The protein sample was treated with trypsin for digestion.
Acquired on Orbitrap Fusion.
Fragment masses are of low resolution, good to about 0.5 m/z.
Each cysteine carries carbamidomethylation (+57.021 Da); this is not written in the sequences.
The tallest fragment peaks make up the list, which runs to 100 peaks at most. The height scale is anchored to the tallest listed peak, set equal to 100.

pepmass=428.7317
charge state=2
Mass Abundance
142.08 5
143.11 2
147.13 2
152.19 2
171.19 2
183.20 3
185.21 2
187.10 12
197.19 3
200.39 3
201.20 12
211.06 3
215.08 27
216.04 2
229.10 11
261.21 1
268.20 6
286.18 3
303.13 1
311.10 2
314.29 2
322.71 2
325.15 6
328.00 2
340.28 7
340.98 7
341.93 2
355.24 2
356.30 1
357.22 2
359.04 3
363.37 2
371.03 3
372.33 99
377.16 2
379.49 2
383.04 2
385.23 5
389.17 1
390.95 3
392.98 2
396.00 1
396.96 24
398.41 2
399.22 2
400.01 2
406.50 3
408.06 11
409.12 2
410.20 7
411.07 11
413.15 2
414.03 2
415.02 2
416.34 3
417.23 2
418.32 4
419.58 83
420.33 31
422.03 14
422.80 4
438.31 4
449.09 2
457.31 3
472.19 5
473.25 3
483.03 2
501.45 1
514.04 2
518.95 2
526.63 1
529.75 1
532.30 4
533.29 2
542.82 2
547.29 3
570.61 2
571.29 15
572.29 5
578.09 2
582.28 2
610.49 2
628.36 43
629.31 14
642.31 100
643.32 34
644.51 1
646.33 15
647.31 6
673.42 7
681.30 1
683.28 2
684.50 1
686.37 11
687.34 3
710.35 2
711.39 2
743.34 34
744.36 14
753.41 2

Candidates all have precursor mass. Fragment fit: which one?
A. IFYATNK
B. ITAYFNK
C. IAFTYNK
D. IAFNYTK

B (ITAYFNK). Matched ions (b and y): 5 for A, 11 for B, 6 for C and 6 for D.

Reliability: almost certain
Marked peaks: 408.06 (y3); 571.29 (y4); 642.31 (y5); 743.34 (y6); 372.33 (y6(2+)); 215.08 (b2); 286.18 (b3); 710.35 (b6); 197.19 (b2-H2O); 268.20 (b3-H2O); 187.10 (a2); 419.58 (prec-H2O(2+)); 409.12 (y3+i); 572.29 (y4+i); 643.32 (y5+i); 744.36 (y6+i)